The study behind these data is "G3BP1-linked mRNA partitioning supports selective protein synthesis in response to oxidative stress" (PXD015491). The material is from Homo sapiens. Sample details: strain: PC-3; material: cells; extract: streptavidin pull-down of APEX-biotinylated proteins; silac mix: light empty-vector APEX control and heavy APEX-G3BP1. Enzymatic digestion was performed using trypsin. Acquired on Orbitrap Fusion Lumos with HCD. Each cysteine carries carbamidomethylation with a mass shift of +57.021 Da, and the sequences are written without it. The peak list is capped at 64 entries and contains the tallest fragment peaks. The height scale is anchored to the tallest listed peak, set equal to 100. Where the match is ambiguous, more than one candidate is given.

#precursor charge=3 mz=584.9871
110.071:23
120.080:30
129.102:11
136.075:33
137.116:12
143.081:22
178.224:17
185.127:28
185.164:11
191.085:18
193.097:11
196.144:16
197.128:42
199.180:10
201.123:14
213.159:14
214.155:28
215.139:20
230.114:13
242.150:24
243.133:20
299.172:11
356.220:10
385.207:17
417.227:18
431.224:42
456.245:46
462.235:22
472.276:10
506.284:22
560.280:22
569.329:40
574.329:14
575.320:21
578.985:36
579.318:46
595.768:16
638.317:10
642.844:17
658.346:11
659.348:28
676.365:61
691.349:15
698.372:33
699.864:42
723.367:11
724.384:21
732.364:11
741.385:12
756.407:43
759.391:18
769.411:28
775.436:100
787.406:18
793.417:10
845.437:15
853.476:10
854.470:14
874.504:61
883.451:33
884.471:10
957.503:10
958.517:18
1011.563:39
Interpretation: QLLNCLHVVTLYNR[Label:13C(6)15N(4)] (prob. 0.99)
Molecular formula: C71[13C]6H127N19[15N]4O21S; Explained intensity: 56%; Cleavages seen: 11 of 13; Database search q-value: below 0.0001; Protein match: Glycogen phosphorylase, brain form (PYGB, P11216); Location: 577-590; Organism: Homo sapiens; Precursor neutral mass: 1751.939 Da
Fragment assignments:
185.127	y1
299.172	y2
462.235	y3
575.320	y4
676.365	y5
775.436	y6
874.504	y7
1011.563	y8
506.284	y8^2
642.844	y10^2
699.864	y11^2
756.407	y12^2
242.150	b2
659.348	y5-NH3
691.349	y11-NH3^2
724.384	b6-H2O
431.224	b7-H2O^2
214.155	a2
578.985	precursor-H2O^3
579.318	precursor-NH3^3
197.128	TL-H2O internal
201.123	VT internal
215.139	TL internal
110.071	immonium H
136.075	immonium Y